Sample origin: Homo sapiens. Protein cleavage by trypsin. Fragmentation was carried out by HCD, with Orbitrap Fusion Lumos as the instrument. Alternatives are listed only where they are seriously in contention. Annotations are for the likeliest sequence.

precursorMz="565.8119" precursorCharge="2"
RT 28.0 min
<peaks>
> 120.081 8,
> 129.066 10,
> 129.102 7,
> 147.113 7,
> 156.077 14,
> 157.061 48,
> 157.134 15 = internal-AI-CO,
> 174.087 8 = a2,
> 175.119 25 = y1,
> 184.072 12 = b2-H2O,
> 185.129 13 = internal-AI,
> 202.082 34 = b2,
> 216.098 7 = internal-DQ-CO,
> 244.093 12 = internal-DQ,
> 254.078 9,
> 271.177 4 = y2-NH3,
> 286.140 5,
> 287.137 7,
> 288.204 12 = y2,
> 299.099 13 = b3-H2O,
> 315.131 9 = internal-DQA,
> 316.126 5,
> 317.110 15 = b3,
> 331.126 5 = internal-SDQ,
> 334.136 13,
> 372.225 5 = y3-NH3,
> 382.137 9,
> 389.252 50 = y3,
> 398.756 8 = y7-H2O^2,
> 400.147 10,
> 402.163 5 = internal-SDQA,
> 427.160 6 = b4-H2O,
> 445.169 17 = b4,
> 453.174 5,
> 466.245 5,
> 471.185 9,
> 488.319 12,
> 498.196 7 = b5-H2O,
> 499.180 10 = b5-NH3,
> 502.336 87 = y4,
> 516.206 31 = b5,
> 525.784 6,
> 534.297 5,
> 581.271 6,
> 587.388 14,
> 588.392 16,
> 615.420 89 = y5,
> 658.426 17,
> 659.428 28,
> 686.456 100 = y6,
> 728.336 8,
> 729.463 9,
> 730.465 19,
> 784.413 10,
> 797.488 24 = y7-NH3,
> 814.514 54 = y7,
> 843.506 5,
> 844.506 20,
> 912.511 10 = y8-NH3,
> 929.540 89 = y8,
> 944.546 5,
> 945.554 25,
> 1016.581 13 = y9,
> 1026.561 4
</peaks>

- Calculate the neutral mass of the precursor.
  1129.609 Da, i.e. (m/z − 1.00728) × 2.

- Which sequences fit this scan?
  (cam)-GSDQAIITLR
Certainty: highly likely, 85%
Could also be: none

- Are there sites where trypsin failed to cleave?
  None present.

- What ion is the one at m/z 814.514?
  The peak at m/z 814.514 is y7: the last 7 residues (QAIITLR), charge 1+.

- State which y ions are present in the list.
  y1, y2, y3, y4, y5, y6, y7, y8 and y9.

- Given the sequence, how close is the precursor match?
  m/z calculated: 565.8118. Resulting error: +0.1 ppm.